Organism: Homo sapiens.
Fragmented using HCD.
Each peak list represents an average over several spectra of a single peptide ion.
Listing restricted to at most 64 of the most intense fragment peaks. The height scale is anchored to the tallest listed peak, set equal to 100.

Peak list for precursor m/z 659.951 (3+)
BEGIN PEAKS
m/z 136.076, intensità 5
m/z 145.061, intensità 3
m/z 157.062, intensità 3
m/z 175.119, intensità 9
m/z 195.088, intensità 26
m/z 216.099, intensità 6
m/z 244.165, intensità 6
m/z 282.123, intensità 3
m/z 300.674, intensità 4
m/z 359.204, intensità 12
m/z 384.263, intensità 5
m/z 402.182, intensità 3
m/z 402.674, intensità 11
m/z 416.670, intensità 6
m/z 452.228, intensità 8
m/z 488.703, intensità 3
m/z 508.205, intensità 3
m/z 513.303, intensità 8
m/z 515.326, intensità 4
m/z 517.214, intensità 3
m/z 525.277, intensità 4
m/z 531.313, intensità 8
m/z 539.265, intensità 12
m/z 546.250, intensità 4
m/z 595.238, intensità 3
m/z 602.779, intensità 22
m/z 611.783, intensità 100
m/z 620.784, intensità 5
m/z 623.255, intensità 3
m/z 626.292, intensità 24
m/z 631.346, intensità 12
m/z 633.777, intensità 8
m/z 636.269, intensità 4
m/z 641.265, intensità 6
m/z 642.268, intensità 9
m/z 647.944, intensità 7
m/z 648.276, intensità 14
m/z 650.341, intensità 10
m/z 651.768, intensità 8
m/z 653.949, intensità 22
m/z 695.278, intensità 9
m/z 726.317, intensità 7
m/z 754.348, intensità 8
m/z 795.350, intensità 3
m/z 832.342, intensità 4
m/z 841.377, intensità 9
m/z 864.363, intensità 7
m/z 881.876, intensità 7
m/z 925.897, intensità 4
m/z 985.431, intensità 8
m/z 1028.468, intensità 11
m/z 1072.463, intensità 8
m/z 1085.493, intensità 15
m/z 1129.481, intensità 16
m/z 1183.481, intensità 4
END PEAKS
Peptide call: QSSSHGQHGSGSSQSSGYGR
Conf.: 99%
PTMs: none
Theoretical neutral mass: 1976.8321 Da
Share of listed intensity explained: 35%
Protein: Hornerin (HRNR, Q86YZ3)
Taxon: Homo sapiens
Order not shown by the fragments: Q1-S2, S3-H5, G6-Q7, G11-S12, G17-G19
Annotated peaks:
Imm-Y	136.076
y1	175.119
b2	216.099
internal SHG	282.123
b8-NH3(2+)	416.670
y4	452.228
b10-NH3(2+)	488.703
b11-NH3(2+)	517.214
y5	539.265
y6	626.292
y13(2+)	633.777
parent-H2O(3+)	653.949
b7-NH3	695.278
y15(2+)	726.317
y7	754.348
b8-NH3	832.342
y8	841.377
y18(2+)	881.876
y10	985.431
y11	1072.463
y12	1129.481